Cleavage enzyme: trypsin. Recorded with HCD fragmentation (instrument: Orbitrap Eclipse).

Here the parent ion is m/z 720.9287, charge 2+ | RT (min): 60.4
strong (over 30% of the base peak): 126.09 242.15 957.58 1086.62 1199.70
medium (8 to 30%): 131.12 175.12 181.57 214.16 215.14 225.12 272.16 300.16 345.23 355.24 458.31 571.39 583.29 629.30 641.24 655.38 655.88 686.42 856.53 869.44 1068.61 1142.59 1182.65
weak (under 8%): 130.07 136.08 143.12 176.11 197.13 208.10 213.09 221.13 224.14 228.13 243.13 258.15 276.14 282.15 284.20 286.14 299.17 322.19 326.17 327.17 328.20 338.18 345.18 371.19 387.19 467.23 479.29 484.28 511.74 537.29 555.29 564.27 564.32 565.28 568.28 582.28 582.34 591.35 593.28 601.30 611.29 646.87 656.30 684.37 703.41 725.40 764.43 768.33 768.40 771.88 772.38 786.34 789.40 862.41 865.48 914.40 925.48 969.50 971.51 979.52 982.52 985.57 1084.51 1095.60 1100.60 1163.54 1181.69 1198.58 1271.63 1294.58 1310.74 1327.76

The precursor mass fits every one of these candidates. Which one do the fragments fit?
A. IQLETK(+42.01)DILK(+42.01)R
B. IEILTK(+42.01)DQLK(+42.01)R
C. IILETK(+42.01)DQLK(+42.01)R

Answer: A

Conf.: very likely
Interpreted peaks: 126.09 [immonium K(ac)-17], 143.12 [immonium K(ac)], 175.12 [y1], 214.16 [a2], 215.14 [internal LE-28], 224.14 [b2-18], 225.12 [b2-17], 242.15 [b2], 243.13 [internal LE], 258.15 [internal K(+42.01)D-28], 272.16 [internal TK(+42.01)], 284.20 [internal LK(+42.01)], 286.14 [internal K(+42.01)D], 328.20 [y2-17], 345.23 [y2], 355.24 [b3], 371.19 [internal QLE], 387.19 [internal TK(+42.01)D], 458.31 [y3], 479.29 [y7^2], 484.28 [b4], 571.39 [y4], 591.35 [y9-18^2], 655.38 [y10-18^2], 655.88 [y10-18^2+i], 686.42 [y5], 856.53 [y6], 957.58 [y7], 1068.61 [y8-18], 1086.62 [y8], 1181.69 [y9-18], 1199.70 [y9], 1310.74 [y10-17], 1327.76 [y10]